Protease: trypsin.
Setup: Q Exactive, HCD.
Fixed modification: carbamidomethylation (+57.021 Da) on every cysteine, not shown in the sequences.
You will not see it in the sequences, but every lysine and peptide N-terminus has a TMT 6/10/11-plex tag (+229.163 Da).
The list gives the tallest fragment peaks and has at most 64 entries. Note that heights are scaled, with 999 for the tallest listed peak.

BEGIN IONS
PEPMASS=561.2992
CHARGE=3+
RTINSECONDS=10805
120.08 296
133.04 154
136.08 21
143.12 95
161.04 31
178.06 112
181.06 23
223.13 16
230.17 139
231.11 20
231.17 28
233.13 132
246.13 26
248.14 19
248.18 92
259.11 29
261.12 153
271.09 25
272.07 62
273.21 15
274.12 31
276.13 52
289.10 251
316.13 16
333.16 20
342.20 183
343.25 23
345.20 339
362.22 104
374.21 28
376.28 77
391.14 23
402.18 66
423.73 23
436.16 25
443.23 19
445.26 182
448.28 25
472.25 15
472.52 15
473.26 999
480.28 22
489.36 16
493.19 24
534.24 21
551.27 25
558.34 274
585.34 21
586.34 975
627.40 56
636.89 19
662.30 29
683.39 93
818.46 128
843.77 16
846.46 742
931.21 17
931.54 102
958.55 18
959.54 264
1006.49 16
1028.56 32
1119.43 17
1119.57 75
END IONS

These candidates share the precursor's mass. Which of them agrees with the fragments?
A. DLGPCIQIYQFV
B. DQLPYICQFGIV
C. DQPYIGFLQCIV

B
b and y ions with a match: 1 for A, 8 for B and 4 for C.

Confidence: almost certain, 99%
Annotation: 231.17 -> y2; 345.20 -> b1; 473.26 -> b2; 586.34 -> b3; 683.39 -> b4; 846.46 -> b5; 959.54 -> b6; 1119.57 -> b7; 445.26 -> a2; 558.34 -> a3; 818.46 -> a5; 931.54 -> a6; 233.13 -> int(PY-CO); 246.13 -> int(IC-CO); 248.14 -> int(QF-CO); 261.12 -> int(PY); 274.12 -> int(IC); 276.13 -> int(QF); 289.10 -> int(CQ); 333.16 -> int(QFG); 374.21 -> int(LPY); 402.18 -> int(ICQ); 436.16 -> int(CQF); 493.19 -> int(CQFG); 534.24 -> int(PYIC); 662.30 -> int(PYICQ); 120.08 -> imm. F; 133.04 -> imm. C(cam); 136.08 -> imm. Y; 230.17 -> tag ion